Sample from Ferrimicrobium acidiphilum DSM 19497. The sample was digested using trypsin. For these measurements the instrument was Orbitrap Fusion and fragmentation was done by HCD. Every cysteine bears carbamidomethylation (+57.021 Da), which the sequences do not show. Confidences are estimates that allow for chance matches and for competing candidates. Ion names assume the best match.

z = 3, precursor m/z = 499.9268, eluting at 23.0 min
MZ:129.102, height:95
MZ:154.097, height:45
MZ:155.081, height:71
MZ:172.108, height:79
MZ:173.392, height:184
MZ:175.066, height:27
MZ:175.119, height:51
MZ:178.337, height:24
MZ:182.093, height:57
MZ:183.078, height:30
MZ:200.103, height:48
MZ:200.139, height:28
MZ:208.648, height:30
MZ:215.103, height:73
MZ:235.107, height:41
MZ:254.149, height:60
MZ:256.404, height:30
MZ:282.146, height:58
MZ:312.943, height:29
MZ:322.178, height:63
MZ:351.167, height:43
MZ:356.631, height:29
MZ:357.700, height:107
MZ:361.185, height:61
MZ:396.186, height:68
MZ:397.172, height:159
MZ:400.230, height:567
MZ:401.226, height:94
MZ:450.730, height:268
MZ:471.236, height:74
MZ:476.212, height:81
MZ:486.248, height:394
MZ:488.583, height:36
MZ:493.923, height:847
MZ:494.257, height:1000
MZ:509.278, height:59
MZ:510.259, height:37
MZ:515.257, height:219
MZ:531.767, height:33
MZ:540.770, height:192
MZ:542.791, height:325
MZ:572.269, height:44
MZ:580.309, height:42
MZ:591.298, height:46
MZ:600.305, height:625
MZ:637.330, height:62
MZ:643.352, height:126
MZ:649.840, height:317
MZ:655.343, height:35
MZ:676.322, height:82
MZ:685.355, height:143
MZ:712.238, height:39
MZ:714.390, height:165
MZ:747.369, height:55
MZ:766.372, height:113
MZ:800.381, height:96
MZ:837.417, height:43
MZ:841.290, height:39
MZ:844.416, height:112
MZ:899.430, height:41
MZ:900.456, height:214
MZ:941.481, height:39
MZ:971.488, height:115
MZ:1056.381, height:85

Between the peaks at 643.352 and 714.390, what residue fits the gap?
The spacing comes out at 71.038. That corresponds to alanine (A), residue mass 71.037.

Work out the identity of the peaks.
{"175.119": "y1", "400.230": "y3", "515.257": "y4", "643.352": "y5", "322.178": "y5++", "714.390": "y6", "357.700": "y6++", "900.456": "y8", "450.730": "y8++", "971.488": "y9", "486.248": "y9++", "542.791": "y10++", "600.305": "y11++", "649.840": "y12++", "685.355": "y13++", "200.103": "b2", "655.343": "b7", "591.298": "y11-H2O++", "182.093": "b2-H2O", "183.078": "b2-NH3", "282.146": "b3-NH3", "396.186": "b4-H2O", "397.172": "b4-NH3", "509.278": "b5-H2O", "510.259": "b5-NH3", "580.309": "b6-H2O", "637.330": "b7-H2O", "766.372": "b8-H2O", "837.417": "b9-H2O", "540.770": "b11-H2O++", "172.108": "a2", "493.923": "p-H2O+++", "494.257": "p-NH3+++", "200.139": "AK internal", "215.103": "VD internal"}

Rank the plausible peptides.
QAVDLAGEAKN[Deamidated]PQR
Certainty: 0.99

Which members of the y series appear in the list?
y1, y3, y4, y5, y6, y8, y9, y10, y11, y12 and y13.